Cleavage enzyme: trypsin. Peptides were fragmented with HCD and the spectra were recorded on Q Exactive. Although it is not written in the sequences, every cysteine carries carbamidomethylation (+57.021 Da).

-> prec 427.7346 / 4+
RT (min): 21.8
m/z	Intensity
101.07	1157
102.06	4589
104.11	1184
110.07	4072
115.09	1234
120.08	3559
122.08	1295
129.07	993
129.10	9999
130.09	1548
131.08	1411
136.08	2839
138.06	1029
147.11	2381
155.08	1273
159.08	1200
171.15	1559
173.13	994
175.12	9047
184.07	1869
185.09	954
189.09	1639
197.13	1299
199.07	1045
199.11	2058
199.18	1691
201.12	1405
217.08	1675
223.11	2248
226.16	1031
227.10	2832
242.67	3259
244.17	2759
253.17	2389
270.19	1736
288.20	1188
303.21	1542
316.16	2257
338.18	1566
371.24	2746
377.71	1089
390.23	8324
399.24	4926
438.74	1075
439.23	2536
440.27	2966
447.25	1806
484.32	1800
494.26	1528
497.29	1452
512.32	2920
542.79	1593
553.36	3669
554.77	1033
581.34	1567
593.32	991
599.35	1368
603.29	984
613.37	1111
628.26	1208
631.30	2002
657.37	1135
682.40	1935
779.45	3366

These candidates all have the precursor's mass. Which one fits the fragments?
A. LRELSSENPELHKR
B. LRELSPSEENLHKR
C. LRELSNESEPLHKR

LRELSSENPELHKR, listed as A. Number of matched b and y ions: 12 for A, 9 for B and 10 for C.

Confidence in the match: near certain
Fragment ions:
  175.12 y1
  390.23 y6++
  399.24 b3
  102.06 Imm-E
  110.07 Imm-H
  553.36 y4
  779.45 y6
  440.27 y3
  512.32 b4
  371.24 a3
  253.17 b2-NH3
  682.40 y5
  447.25 y7++
  484.32 a4
  270.19 b2
  581.34 b5-H2O
  303.21 y2
  599.35 b5
  438.74 y7-NH3++